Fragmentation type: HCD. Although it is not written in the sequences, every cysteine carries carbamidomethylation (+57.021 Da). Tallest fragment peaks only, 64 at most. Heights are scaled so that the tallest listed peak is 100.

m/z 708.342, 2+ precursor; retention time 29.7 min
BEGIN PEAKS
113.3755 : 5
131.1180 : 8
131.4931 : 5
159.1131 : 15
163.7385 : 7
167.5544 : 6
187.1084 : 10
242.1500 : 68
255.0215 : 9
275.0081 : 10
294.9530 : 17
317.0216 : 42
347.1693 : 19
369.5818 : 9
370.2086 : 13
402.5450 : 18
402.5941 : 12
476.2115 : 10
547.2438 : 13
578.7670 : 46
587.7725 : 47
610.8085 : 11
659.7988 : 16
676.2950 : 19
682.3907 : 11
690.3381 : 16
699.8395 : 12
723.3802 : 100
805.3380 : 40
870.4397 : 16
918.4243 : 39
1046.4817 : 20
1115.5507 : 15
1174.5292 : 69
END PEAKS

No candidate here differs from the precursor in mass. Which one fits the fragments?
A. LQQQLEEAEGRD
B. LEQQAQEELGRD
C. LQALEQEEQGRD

A, peptide LQQQLEEAEGRD. Tally of matched b and y ions: 11 for A, 1 for B and 4 for C.

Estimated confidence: 0.99
Marked peaks: {"242.15": "b2", "347.17": "y3", "370.21": "b3", "476.21": "y4", "547.24": "y5", "578.77": "y10-H2O++", "587.77": "y10++", "676.30": "y6", "699.84": "p-NH3++", "723.38": "b6-NH3", "805.34": "y7", "918.42": "y8", "1046.48": "y9", "1174.53": "y10"}